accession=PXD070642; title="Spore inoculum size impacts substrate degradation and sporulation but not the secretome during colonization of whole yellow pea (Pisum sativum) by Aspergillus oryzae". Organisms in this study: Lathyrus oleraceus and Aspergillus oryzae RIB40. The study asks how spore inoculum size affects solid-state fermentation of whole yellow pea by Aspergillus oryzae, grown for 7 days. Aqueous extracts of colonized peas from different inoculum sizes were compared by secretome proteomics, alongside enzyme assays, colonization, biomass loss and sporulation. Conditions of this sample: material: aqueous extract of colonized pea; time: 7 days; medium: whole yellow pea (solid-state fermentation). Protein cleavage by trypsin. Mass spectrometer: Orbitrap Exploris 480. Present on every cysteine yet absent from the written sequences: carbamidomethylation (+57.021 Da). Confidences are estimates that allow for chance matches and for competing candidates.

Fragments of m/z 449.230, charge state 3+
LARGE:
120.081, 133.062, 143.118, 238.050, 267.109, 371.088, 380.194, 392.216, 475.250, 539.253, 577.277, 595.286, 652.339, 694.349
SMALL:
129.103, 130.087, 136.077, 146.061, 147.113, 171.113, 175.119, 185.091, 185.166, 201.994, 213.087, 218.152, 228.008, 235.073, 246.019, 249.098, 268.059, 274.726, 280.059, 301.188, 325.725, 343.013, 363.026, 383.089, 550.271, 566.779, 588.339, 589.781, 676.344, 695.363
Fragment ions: 147.113 (y1 +K); 218.152 (y2 +A); 392.216 (y4 +SS); 539.253 (y5 +M[+15.9949]); 652.339 (y6 +I); 267.109 (b2 +EH); 380.194 (b3 +I); 595.286 (b5 +TN); 694.349 (b6 +V); 129.103 (y1-H2O); 130.087 (y1-NH3); 475.250 (y5-CH4SO); 588.339 (y6-CH4SO); 249.098 (b2-H2O); 577.277 (b5-H2O); 676.344 (b6-H2O); 235.073 (int(M[+15.9949]S))
Peptide: EHITNVIM[+15.9949]SSAK
Estimated probability: 0.99
PTMs: oxidation on M8 | Monoisotopic mass: 1344.6708 Da | Bonds covered: 8 of 11 | Protein match: Fumarate reductase (AO090003000831, Q2UKF3) | Residues: 336-347 | Species: Aspergillus oryzae | Order not shown by the fragments: E1-H2, T4-N5